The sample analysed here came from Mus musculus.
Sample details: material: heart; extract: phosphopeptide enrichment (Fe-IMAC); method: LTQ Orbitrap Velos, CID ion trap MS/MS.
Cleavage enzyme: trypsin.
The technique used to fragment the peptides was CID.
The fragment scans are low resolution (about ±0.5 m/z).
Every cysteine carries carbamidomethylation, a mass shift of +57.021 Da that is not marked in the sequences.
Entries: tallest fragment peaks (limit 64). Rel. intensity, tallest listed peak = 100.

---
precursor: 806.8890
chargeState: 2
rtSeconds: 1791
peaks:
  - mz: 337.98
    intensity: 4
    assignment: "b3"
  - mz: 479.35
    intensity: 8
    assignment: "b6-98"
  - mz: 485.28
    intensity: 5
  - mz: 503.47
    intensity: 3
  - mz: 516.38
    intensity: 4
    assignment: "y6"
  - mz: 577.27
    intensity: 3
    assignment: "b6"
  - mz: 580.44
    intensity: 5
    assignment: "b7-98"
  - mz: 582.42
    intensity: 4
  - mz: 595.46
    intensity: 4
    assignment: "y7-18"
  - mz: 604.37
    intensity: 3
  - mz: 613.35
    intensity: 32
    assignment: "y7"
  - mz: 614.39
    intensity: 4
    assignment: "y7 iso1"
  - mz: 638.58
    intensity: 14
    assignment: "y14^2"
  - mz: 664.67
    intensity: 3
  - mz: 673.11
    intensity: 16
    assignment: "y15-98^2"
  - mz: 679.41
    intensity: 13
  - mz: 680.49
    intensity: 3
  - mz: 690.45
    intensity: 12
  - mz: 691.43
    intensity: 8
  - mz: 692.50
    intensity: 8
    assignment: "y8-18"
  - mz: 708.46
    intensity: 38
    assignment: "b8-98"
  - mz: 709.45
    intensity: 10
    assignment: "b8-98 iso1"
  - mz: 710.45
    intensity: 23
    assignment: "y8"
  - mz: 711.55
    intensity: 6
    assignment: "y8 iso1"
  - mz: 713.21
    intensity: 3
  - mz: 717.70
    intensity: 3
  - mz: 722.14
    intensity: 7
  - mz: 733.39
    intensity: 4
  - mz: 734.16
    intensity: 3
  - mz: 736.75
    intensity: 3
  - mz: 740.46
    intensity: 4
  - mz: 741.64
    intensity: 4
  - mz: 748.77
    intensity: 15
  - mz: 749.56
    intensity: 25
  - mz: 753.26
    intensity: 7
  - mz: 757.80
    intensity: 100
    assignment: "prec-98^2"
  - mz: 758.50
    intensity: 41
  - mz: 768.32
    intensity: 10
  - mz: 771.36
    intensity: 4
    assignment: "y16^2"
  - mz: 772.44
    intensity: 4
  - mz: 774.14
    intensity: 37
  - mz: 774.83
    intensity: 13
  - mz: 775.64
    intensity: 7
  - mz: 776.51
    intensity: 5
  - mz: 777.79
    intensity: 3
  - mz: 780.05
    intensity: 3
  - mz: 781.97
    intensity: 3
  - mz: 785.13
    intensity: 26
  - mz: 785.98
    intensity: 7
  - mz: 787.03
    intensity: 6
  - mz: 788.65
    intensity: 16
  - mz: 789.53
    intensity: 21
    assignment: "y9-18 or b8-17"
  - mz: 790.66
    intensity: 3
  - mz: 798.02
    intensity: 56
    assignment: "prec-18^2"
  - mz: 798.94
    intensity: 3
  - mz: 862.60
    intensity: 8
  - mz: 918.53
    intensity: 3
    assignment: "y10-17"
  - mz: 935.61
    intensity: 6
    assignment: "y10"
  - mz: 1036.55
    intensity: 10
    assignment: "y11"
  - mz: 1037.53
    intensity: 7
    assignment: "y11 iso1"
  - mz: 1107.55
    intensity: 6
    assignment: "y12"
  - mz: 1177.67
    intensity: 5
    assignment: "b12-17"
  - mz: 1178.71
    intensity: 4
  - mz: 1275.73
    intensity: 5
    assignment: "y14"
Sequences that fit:
1) AVS(ph)PAATQPPPPSGAGK	near certain, 99%
Elemental formula: C67H110N19O25P | Calculated mass: 1611.7658 Da | Error: -1.5 ppm | Share of listed intensity explained: 55% | Bond coverage: 8 of 16 | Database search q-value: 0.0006 | Organism: Mus musculus | Measured neutral mass: 1611.763 Da | Residues whose order the peaks leave open: V2-S3, P4-A5, Q8-P9, P12-K17